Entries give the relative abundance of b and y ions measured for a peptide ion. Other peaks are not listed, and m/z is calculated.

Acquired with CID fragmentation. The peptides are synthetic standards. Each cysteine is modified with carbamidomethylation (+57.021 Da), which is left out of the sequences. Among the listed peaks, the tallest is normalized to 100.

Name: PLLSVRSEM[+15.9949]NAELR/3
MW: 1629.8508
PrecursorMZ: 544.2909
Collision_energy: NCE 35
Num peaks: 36
175.119 1 y1
209.126 1 y3^2
211.144 9 b2
244.645 1 y4^2
288.203 7 y2
301.666 1 y5^2
324.228 3 b3
333.719 1 b6^2
377.235 1 b7^2
411.260 1 b4
417.246 1 y3
441.756 1 b8^2
483.221 1 y8^2
488.283 1 y4
510.329 1 b5
515.273 2 b9^2
561.272 2 y9^2
572.295 1 b10^2
602.326 1 y5
607.814 2 b11^2
610.806 5 y10^2
654.322 31 y11^2
666.430 1 b6
672.335 5 b12^2
710.864 100 y12^2
728.877 1 b13^2
749.361 1 y6
753.462 1 b7
767.406 20 y13^2
878.404 1 y7
882.504 1 b8
965.436 1 y8
1029.540 1 b9
1121.537 1 y9
1143.583 1 b10
1214.620 1 b11

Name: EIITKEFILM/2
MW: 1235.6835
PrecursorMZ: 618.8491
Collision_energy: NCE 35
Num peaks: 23
243.134 24 b2
263.142 95 y2
293.184 1 b5^2
356.218 13 b3
376.226 14 y3
431.239 2 b7^2
441.244 3 y7^2
457.266 8 b4
487.781 14 b8^2
497.786 27 y8^2
523.295 12 y4
544.324 73 b9^2
554.328 7 y9^2
585.361 8 b5
652.337 10 y5
714.403 7 b6
780.432 31 y6
861.472 21 b7
881.480 71 y7
974.556 100 b8
994.564 63 y8
1087.640 43 b9
1107.648 1 y9

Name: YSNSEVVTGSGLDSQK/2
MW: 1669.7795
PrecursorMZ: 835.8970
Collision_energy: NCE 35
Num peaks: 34
251.103 1 b2
275.171 1 y2
362.203 8 y3
365.146 2 b3
396.198 1 y8^2
452.178 2 b4
477.230 9 y4
496.256 1 y10^2
581.220 10 b5
590.314 3 y5
610.312 1 y12^2
647.336 21 y6
653.828 1 y13^2
680.289 13 b6
710.849 2 y14^2
734.368 20 y7
754.365 2 y15^2
779.357 14 b7
791.389 65 y8
880.405 9 b8
892.437 100 y9
937.426 5 b9
991.505 81 y10
1024.458 6 b10
1081.480 1 b11
1090.574 47 y11
1194.564 6 b12
1219.616 9 y12
1306.649 7 y13
1309.591 7 b13
1396.623 2 b14
1420.691 1 y14
1507.724 1 y15
1524.681 3 b15

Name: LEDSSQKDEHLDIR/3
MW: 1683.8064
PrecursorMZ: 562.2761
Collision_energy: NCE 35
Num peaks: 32
175.119 2 y1
202.119 1 y3^2
243.134 6 b2
288.203 54 y2
327.190 2 y5^2
358.161 3 b3
391.711 10 y6^2
403.230 4 y3
445.193 1 b4
449.225 1 y7^2
513.272 1 y8^2
516.314 7 y4
532.225 1 b5
577.302 1 y9^2
585.257 5 b10^2
620.818 3 y10^2
641.799 3 b11^2
653.373 2 y5
660.284 1 b6
664.334 7 y11^2
699.313 100 b12^2
721.847 64 y12^2
782.416 1 y6
786.368 13 y13^2
788.378 1 b7
897.442 1 y7
903.405 14 b8
1025.537 1 y8
1032.448 1 b9
1153.596 1 y9
1169.507 1 b10
1397.618 1 b12

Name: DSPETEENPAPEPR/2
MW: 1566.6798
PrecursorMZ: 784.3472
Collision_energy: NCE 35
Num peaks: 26
272.172 14 y2
300.119 1 b3
401.214 1 y3
429.162 2 b4
498.267 63 y4
530.209 2 b5
569.304 7 y5
570.270 2 y10^2
634.791 1 y11^2
659.252 4 b6
666.357 43 y6
683.318 100 y12^2
726.834 2 y13^2
780.400 1 y7
788.294 1 b7
902.337 21 b8
909.442 11 y8
999.390 4 b9
1038.485 6 y9
1070.427 43 b10
1139.533 7 y10
1167.480 2 b11
1268.575 1 y11
1296.523 13 b12
1365.628 1 y12
1393.575 1 b13

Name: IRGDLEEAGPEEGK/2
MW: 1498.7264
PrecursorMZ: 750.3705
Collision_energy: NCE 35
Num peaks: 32
270.192 8 b2
327.214 3 b3
333.177 24 y3
344.169 3 y7^2
407.209 2 b7^2
442.241 62 b4
462.219 4 y4
471.238 2 b9^2
473.212 1 y9^2
555.325 17 b5
559.272 40 y5
584.286 4 b11^2
587.267 1 y11^2
616.294 72 y6
648.807 2 b12^2
677.318 6 b13^2
684.367 59 b6
687.331 85 y7
693.828 10 y13^2
813.410 100 b7
816.373 34 y8
884.447 100 b8
941.469 91 b9
945.416 13 y9
1038.521 7 b10
1058.500 50 y10
1167.564 80 b11
1173.527 3 y11
1230.548 24 y12
1296.607 89 b12
1353.628 26 b13
1386.650 1 y13

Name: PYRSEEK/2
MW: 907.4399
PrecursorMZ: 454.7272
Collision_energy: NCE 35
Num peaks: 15
147.113 7 y1
261.123 3 b2
276.155 34 y2
317.153 2 b5^2
324.669 1 y5^2
381.674 11 b6^2
405.198 1 y3
406.201 3 y6^2
417.224 5 b3
492.230 3 y4
504.257 3 b4
633.299 100 b5
648.331 6 y5
762.342 46 b6
811.394 5 y6

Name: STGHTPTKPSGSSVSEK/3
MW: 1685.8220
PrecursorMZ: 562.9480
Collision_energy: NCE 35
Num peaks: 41
182.097 1 y3^2
189.087 2 b2
246.108 1 b3
275.148 1 y5^2
276.155 4 y2
318.664 1 y6^2
347.174 1 y7^2
363.187 5 y3
383.167 10 b4
405.709 6 b8^2
439.217 100 y9^2
454.235 5 b9^2
462.256 2 y4
484.215 34 b5
497.751 3 b10^2
503.264 10 y10^2
526.262 5 b11^2
549.288 7 y5
553.788 29 y11^2
602.314 40 y12^2
613.294 3 b13^2
636.320 4 y6
652.838 36 y13^2
662.828 2 b14^2
682.315 12 b7
693.341 13 y7
706.344 3 b15^2
721.368 3 y14^2
749.878 23 y15^2
770.866 14 b16^2
780.373 18 y8
800.402 1 y16^2
810.410 21 b8
877.426 51 y9
907.463 1 b9
1005.521 1 y10
1106.569 1 y11
1203.622 1 y12
1225.581 1 b13
1304.669 1 y13
1324.649 1 b14